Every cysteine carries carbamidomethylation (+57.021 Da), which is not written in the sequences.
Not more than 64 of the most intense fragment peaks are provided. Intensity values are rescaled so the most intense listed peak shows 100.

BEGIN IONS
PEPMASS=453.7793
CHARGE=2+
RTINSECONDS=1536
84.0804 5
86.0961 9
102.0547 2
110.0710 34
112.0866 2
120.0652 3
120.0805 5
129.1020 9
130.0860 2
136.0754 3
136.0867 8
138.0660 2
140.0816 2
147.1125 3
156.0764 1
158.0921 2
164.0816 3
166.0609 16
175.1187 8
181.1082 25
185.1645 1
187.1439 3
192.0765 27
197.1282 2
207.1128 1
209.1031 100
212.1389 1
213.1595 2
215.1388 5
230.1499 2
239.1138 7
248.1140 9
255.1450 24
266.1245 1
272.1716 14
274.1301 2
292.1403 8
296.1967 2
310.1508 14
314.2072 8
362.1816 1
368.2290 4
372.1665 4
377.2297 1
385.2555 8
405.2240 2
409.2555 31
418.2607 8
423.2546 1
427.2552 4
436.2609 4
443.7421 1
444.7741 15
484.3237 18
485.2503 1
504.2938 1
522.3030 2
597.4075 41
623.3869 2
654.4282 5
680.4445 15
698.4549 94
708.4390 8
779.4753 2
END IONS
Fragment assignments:
  175.1187 y1
  272.1716 y2
  385.2555 y3
  484.3237 y4
  597.4075 y5
  698.4549 y6
  418.2607 y7(2+)
  209.1031 b2
  310.1508 b3
  522.3030 b5
  158.0921 y1-NH3
  255.1450 y2-NH3
  368.2290 y3-NH3
  680.4445 y6-H2O
  409.2555 y7-H2O(2+)
  292.1403 b3-H2O
  405.2240 b4-H2O
  504.2938 b5-H2O
  181.1082 a2
  444.7741 prec-H2O(2+)
  185.1645 int. LV-CO
  187.1439 int. TL-CO
  197.1282 int. TL-H2O
  213.1595 int. LV
  215.1388 int. TL
  239.1138 int. HT
  296.1967 int. TLV-H2O
  314.2072 int. TLV
  86.0961 L/I immonium
  110.0710 H immonium
  112.0866 R-NH3 immonium
Best hit: AHTLVIPR [0.99]
Chemical formula: C41H71N13O10 | Precursor error: -0.7 ppm | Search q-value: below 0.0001 | Residues whose order the peaks leave open: none

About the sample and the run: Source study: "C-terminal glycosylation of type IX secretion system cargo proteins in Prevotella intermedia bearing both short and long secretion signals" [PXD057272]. Sample from Prevotella intermedia ATCC 25611 = DSM 20706. Recorded for this sample: strain: ATCC 25611; medium: brain-heart infusion and tryptic soy broth with hemin, vitamin K and cysteine; time: 24 h growth. The proteins had been digested by trypsin. The data come from Orbitrap Fusion Lumos.